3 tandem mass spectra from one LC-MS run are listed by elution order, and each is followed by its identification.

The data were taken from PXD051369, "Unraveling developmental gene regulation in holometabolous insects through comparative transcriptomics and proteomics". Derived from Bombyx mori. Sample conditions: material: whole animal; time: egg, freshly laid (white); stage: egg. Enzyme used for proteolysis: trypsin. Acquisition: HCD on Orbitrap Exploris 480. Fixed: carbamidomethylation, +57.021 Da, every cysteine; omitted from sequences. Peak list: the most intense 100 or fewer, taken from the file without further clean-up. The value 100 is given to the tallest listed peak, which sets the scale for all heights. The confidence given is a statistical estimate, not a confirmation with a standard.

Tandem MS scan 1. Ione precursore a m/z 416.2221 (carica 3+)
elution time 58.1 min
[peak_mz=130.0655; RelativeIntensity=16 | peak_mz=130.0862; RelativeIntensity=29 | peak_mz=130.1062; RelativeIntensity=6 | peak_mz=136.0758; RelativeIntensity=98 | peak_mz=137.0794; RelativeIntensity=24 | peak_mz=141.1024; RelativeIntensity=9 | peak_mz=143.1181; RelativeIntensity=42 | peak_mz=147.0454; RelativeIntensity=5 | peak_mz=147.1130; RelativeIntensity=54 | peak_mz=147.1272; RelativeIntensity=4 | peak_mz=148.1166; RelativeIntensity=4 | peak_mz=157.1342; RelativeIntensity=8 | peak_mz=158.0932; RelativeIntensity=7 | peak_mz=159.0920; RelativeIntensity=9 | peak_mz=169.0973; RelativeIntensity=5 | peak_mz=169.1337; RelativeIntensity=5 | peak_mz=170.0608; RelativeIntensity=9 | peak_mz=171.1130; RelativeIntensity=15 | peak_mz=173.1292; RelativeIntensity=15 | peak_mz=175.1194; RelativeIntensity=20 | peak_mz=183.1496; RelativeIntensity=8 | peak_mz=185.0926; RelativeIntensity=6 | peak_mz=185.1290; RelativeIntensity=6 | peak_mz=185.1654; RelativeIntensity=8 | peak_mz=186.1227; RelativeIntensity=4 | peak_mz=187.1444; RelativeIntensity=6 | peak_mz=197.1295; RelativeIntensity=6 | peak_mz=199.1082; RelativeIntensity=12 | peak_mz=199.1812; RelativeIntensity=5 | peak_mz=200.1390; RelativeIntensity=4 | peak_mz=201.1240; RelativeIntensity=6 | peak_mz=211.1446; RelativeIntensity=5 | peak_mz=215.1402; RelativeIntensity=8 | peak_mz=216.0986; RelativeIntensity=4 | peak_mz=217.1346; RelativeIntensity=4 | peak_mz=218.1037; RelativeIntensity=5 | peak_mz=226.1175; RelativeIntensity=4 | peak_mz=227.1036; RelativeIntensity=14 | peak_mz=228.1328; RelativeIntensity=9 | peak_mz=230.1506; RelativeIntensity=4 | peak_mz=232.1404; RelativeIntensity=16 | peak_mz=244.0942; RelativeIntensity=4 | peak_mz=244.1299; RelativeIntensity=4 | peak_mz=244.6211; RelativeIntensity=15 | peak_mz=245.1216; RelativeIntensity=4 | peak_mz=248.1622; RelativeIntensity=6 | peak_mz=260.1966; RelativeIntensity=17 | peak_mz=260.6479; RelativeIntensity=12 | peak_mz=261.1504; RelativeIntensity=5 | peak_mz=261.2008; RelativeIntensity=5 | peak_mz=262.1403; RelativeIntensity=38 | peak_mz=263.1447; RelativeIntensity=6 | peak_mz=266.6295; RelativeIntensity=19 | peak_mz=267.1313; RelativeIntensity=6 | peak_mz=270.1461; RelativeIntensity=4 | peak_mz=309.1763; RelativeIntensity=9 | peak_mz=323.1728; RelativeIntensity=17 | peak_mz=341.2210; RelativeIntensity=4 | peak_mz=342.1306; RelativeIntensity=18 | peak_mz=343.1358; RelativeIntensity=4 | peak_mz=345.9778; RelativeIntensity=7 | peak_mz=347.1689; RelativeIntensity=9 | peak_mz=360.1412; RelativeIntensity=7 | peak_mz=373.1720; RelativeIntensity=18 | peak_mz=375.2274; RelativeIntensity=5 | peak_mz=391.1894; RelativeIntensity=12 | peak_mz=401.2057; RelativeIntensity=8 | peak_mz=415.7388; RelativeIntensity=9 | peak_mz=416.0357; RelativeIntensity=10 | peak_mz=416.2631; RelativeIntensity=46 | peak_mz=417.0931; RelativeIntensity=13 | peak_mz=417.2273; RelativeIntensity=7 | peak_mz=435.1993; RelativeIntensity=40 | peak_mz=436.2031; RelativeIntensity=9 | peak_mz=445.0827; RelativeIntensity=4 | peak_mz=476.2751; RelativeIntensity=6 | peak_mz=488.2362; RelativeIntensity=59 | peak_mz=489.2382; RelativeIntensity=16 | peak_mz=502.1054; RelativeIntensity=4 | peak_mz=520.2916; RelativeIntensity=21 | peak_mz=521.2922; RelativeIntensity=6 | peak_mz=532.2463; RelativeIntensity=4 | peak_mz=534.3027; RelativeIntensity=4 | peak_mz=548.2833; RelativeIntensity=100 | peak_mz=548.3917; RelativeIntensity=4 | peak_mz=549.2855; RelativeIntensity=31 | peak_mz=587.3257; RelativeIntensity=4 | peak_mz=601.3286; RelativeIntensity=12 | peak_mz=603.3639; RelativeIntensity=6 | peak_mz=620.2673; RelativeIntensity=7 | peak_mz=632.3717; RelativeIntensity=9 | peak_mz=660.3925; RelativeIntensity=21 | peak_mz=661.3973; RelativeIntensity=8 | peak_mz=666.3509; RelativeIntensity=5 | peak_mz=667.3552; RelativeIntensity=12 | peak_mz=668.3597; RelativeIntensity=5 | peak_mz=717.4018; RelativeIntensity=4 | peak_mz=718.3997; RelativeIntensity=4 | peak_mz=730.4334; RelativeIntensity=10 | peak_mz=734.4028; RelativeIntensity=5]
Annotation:
147.1130 y1 +K
262.1403 y2 +D
488.2362 y4 +PE
244.6211 y4++
435.1993 b3 +YRD
218.1037 b3++
548.2833 b4 +L
323.1728 b5++ +P
130.0862 y1-NH3
244.1299 y2-H2O
373.1720 y3-H2O
520.2916 a4
183.1496 internal LP-CO
199.1082 internal PE-CO
211.1446 internal LP
227.1036 internal PE
342.1306 internal PED
136.0758 immonium Y
137.0794 immonium Y M+1
148.1166 y1 M+1
245.1216 y4++ M+1
263.1447 y2 M+1
343.1358 internal PED M+1
436.2031 b3 M+1
489.2382 y4 M+1
521.2922 a4 M+1
549.2855 b4 M+1
Possible sequences:
  YRDLPLPEDK via the M+1 peak	confident

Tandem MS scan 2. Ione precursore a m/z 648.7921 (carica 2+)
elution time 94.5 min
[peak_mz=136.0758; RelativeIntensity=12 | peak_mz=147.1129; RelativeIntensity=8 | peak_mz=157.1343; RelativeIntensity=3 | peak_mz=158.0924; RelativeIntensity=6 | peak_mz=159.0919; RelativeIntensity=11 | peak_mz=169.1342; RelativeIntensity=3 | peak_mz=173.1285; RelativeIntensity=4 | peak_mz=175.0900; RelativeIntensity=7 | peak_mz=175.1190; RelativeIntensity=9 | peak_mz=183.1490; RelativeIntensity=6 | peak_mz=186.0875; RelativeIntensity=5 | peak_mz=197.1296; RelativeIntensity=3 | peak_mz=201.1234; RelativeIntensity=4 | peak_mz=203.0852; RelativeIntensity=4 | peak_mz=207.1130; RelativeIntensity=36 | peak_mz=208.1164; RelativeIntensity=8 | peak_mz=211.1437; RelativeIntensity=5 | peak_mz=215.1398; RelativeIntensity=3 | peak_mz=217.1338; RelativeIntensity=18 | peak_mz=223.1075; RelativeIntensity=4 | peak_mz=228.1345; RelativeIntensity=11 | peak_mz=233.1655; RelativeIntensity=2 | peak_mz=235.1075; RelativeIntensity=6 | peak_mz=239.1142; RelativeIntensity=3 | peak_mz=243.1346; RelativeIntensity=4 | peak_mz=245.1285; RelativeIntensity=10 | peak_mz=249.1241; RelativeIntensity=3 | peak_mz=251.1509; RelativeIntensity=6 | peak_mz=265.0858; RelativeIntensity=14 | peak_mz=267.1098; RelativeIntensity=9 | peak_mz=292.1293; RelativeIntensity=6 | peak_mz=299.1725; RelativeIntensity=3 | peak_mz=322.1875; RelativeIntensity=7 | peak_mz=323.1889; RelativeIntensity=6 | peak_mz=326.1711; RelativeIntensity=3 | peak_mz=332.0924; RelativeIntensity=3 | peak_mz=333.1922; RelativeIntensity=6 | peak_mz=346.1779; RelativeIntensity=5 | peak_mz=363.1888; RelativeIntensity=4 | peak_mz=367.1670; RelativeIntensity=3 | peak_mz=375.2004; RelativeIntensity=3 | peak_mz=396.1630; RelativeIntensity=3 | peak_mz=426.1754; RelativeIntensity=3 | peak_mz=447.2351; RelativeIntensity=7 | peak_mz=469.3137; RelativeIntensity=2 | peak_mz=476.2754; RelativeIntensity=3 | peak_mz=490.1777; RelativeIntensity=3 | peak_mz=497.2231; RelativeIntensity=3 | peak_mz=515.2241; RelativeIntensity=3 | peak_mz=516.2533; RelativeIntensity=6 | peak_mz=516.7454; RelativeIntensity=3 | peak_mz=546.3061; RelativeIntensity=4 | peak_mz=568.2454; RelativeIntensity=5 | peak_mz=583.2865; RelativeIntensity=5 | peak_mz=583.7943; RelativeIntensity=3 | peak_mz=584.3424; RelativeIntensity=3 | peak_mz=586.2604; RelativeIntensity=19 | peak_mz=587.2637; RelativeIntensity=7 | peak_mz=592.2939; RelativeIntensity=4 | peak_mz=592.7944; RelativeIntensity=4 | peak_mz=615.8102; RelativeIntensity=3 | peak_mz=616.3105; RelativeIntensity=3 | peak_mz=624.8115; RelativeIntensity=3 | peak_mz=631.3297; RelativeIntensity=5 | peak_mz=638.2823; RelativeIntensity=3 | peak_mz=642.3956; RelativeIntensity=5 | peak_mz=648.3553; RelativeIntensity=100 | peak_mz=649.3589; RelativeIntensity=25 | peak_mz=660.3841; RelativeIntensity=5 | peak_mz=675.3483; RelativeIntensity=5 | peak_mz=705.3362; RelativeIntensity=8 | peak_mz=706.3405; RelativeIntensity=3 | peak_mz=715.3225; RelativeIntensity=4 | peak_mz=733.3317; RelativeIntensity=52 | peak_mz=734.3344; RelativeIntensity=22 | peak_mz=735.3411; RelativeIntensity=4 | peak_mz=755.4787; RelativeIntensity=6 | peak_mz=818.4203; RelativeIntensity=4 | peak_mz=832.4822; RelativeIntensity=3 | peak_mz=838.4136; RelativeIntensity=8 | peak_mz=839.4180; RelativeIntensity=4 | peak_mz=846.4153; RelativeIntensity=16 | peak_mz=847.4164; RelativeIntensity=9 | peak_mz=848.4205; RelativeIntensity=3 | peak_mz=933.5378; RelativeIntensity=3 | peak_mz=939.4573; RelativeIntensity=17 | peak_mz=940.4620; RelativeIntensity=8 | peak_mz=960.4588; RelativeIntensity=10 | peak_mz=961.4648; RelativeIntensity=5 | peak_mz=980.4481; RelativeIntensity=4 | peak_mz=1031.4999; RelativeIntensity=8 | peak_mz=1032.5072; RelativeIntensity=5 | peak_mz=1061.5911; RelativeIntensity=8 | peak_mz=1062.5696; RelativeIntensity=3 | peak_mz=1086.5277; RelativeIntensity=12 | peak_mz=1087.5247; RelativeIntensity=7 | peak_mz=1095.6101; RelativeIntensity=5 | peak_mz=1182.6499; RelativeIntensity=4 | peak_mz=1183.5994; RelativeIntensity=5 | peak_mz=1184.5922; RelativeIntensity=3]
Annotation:
265.0858 y2 +MD
267.1098 b2 +HE
515.2241 b4 +FT
586.2604 b5 +A
733.3317 b6 +F
367.1670 b6++
846.4153 b7 +I
960.4588 b8 +N
1031.4999 b9 +A
516.2533 b9++
396.1630 b3-H2O
715.3225 b6-H2O
239.1142 a2
705.3362 a6
818.4203 a7
299.1725 internal INA
375.2004 internal FIN
587.2637 b5 M+1
706.3405 a6 M+1
734.3344 b6 M+1
735.3411 b6 M+2
847.4164 b7 M+1
848.4205 b7 M+2
961.4648 b8 M+1
1032.5072 b9 M+1
Possible sequences:
  HEFTAFINAMD via the M+1 peak	confident

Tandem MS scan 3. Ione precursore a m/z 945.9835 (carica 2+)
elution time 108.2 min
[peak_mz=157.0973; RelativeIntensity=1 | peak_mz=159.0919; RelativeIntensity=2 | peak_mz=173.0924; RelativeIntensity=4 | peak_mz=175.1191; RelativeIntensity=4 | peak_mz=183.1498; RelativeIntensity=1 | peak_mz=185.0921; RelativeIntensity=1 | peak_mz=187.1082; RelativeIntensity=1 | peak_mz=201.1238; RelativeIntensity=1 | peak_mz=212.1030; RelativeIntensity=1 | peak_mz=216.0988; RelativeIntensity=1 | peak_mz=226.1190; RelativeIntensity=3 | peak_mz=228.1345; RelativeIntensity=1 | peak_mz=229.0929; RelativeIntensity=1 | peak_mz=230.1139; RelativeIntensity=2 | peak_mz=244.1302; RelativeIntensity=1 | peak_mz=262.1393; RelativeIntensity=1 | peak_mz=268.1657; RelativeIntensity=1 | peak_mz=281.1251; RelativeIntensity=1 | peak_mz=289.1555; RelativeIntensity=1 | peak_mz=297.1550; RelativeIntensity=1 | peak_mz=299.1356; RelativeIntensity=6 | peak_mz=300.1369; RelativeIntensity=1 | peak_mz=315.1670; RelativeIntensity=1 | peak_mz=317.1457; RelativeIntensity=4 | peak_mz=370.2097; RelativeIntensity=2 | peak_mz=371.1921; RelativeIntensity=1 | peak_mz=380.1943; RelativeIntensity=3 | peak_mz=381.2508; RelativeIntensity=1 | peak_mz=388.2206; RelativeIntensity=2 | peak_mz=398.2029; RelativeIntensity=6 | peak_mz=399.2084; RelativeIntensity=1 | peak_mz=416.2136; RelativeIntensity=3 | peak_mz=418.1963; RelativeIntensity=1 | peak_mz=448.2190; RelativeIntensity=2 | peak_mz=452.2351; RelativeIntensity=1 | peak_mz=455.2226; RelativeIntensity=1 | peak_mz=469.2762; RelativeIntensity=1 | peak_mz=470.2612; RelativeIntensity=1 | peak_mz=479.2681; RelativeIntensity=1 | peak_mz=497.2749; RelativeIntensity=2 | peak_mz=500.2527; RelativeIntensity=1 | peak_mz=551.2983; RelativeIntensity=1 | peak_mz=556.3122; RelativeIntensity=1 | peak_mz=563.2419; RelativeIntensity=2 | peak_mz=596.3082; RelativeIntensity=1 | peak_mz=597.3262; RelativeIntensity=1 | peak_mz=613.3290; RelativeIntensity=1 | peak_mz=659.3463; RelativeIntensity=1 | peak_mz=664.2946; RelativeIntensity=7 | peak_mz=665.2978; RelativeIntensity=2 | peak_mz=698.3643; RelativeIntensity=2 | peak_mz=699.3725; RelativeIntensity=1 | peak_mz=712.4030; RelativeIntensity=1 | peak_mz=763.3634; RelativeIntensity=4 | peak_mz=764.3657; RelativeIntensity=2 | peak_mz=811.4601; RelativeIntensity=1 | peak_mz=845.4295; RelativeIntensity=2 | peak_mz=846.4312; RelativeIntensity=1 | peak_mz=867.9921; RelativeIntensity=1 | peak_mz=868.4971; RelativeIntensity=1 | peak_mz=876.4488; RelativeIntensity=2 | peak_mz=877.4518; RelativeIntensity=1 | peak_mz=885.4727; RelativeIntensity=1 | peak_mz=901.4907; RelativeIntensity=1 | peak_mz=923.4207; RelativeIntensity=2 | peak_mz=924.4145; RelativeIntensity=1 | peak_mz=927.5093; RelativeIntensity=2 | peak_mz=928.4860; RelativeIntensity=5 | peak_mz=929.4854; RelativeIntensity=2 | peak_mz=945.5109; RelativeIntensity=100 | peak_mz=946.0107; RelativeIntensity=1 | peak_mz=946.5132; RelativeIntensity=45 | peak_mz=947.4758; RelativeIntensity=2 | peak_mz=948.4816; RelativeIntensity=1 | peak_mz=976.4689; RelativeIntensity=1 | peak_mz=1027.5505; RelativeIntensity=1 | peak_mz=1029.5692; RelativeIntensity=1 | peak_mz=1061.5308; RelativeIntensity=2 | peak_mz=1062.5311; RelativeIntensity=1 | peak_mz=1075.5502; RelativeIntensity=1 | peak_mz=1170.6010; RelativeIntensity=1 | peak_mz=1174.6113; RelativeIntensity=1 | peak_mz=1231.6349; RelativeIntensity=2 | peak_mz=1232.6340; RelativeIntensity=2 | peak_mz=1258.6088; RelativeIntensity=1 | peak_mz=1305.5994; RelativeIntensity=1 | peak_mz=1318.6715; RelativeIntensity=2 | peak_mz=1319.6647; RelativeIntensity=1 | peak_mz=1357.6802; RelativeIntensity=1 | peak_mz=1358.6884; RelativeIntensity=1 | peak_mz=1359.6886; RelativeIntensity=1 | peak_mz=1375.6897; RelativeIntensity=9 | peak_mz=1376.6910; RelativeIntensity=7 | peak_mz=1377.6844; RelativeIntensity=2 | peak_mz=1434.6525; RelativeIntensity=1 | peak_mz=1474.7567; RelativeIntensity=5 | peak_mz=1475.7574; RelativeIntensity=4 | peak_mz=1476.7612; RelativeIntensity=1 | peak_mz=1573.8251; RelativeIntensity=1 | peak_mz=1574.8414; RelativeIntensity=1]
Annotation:
262.1393 y2 +DK
448.2190 y3 +W
563.2419 y4 +D
664.2946 y5 +T
763.3634 y6 +V
876.4488 y7 +L
1061.5308 y9 +NA
1174.6113 y10 +L
1231.6349 y11 +G
1318.6715 y12 +S
1375.6897 y13 +G
1474.7567 y14 +V
1573.8251 y15 +V
173.0924 b2 +TA
230.1139 b3 +G
317.1457 b4 +S
416.2136 b5 +V
244.1302 y2-H2O
1357.6802 y13-H2O
212.1030 b3-H2O
299.1356 b4-H2O
398.2029 b5-H2O
497.2749 b6-H2O
388.2206 a5
157.0973 internal VG
187.1082 internal SV
201.1238 internal VT
216.0988 internal AGS
228.1345 internal LN
315.1670 internal AGSV
159.0919 immonium W
300.1369 b4-H2O M+1
399.2084 b5-H2O M+1
665.2978 y5 M+1
764.3657 y6 M+1
877.4518 y7 M+1
1062.5311 y9 M+1
1232.6340 y11 M+1
1319.6647 y12 M+1
1358.6884 y13-H2O M+1
1359.6886 y13-H2O M+2
1376.6910 y13 M+1
1377.6844 y13 M+2
1475.7574 y14 M+1
1476.7612 y14 M+2
1574.8414 y15 M+1
Possible sequences:
  TAGSVVGSGLNALVTDWDK via the M+1 peak	confident